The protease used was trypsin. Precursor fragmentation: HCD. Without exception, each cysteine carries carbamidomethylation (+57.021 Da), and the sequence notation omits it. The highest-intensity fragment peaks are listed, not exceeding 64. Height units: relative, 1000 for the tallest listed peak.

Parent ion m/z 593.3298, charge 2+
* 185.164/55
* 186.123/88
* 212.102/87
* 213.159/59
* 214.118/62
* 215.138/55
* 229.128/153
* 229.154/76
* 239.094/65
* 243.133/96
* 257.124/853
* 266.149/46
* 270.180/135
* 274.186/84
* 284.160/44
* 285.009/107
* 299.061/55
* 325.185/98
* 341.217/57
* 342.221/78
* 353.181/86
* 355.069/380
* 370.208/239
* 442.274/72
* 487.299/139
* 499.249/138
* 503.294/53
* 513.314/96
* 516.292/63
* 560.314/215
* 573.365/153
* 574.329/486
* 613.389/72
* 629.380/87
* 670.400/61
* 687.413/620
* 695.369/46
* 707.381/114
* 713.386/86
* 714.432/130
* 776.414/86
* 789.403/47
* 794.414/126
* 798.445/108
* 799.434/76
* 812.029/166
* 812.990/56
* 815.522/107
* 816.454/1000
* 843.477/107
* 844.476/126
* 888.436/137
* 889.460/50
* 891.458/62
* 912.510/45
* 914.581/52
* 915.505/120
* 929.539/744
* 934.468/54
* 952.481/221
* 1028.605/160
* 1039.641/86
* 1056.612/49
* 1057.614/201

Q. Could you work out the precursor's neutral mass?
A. By the relation M = (m/z − 1.00728) × 2, M is 1184.645 Da.

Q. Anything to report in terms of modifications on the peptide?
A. Yes, the peptide has carbamylation on the N-terminus.

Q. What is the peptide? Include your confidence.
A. [Carbamyl]-NVLELSNVVR
Conf.: 99%
Next best: -

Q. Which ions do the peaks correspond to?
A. int VL-CO = 185.164; int NV-CO = 186.123; int VL = 213.159; int NV = 214.118; int LE-CO = 215.138; a(2) = 229.128; int LE = 243.133; b(2) = 257.124; y(2) = 274.186; b(3)-NH3 = 353.181; b(3) = 370.208; y(4) = 487.299; b(4) = 499.249; y(5) = 574.329; y(6) = 687.413; y(7)-H2O = 798.445; y(7)-NH3 = 799.434; y(7) = 816.454; y(8)-NH3 = 912.510; y(8) = 929.539; y(9) = 1028.605

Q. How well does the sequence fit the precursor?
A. The computed m/z is 593.3329; the error is therefore -5.3 ppm.